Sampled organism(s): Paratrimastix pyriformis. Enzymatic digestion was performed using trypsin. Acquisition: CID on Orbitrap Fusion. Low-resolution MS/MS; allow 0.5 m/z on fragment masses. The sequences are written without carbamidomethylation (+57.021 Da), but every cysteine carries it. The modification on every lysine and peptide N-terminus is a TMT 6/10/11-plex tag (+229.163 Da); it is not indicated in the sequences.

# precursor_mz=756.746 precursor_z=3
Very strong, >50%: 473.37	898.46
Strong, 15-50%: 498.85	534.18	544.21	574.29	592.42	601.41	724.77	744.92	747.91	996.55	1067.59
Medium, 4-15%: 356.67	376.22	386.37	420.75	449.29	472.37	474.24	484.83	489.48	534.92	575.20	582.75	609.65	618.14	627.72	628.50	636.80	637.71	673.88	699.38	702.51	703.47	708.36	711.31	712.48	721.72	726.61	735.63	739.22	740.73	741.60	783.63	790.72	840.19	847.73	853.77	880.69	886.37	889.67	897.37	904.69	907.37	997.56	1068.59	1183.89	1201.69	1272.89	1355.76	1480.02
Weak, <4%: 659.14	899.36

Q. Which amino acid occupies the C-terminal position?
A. It is lysine (K).

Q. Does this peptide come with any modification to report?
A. No modifications to list.

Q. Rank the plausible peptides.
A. EGQPAQGVAPSLDSQTPK, probability 99%

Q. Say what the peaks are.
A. 898.46 (b(16)^2), 473.37 (y(2)), 1067.59 (b(9)), 592.42 (y(9)-H2O^2), 996.55 (b(8)), 534.18 (b(9)^2), 574.29 (y(3) or b(10)-H2O^2), 601.41 (y(9)^2), 544.21 (b(3)), 498.85 (b(8)^2), 1068.59 (b(9) isotope), 889.67 (b(16)-H2O^2), 1201.69 (y(9)), 636.80 (y(10)^2), 449.29 (b(7)^2), 712.48 (b(5)), 997.56 (b(8) isotope), 673.88 (b(12)-H2O^2), 702.51 (y(4)), 740.73 (b(13)^2), 474.24 (y(2) isotope), 376.22 (y(1)), 897.37 (b(7)), 703.47 (y(4) isotope), 582.75 (b(10)^2)

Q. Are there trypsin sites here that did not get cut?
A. Zero missed sites.

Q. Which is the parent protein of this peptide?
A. Tip elongation aberrant protein 1 (PAPYR_7034, A0ABQ8UDT9), residues 363 to 380.

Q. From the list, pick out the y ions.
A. y1, y2, y4, y9 and y10.

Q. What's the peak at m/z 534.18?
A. m/z 534.18 represents b(9)^2, namely the first 9 residues (EGQPAQGVA), charge 2+.